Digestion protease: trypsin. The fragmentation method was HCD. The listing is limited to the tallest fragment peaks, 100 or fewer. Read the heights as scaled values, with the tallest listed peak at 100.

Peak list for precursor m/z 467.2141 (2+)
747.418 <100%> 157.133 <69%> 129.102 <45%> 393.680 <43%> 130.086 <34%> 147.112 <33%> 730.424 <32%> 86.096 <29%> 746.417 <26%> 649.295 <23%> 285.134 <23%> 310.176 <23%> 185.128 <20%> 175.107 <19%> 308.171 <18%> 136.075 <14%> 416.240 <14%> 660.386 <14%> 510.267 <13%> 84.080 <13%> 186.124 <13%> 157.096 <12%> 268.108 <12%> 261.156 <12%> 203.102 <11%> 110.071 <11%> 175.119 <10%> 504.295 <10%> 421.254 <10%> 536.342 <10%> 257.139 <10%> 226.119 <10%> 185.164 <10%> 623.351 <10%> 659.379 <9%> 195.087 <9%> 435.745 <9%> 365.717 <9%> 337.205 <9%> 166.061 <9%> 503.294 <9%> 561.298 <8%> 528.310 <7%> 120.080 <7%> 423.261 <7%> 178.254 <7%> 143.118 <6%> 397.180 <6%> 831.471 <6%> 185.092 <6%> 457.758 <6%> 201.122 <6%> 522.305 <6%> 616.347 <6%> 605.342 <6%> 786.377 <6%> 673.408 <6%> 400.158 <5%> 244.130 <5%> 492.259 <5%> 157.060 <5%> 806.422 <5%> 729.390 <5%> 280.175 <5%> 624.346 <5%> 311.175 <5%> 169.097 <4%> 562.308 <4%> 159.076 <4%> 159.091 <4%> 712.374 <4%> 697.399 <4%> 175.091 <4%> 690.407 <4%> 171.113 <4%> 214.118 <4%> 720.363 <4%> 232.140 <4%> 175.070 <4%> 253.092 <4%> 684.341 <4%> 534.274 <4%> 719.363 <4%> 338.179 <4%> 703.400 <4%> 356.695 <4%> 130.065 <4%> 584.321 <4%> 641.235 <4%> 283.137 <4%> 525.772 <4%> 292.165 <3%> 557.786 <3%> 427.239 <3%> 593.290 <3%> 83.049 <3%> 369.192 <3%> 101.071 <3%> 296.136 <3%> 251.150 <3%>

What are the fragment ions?
84.080 is immonium K-NH3, 110.071 is immonium H, 120.080 is immonium F, 129.102 is y1-H2O, 130.086 is y1-NH3, 147.112 is y1, 159.091 is immonium W, 244.130 is y2-NH3, 257.139 is a2, 261.156 is y2, 285.134 is b2, 393.680 is y6²⁺, 400.158 is b3, 649.295 is y5

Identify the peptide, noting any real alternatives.
FHDSWNK (95%)

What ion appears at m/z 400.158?
mz=400.158; ion=b3; description=the first 3 residues (FHD), charge 1+

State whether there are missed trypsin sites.
None present.